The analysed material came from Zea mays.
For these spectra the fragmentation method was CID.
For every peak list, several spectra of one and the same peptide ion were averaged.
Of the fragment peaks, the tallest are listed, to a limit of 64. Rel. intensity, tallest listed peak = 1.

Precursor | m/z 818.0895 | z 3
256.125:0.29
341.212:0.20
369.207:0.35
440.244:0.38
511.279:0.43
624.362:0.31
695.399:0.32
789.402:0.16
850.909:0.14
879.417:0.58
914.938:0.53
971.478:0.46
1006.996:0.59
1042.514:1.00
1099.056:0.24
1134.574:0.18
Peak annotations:
ion	m/z
y15²⁺	850.91
y16²⁺ +G	879.42
y17²⁺ +A	914.94
y18²⁺ +L	971.48
y19²⁺ +A	1007.00
y20²⁺ +A	1042.51
y21²⁺ +I	1099.06
y22²⁺ +A	1134.57
b3 +SPA	256.13
b4 +I	369.21
b5 +A	440.24
b6 +A	511.28
b7 +L	624.36
b8 +A	695.40
a4	341.21
Top hit: SPAIAALAGSLDHPSQTPALEFMK (strong)
Mods: none; Theoretical neutral mass: 2451.2468 Da; Share of listed intensity explained: 97%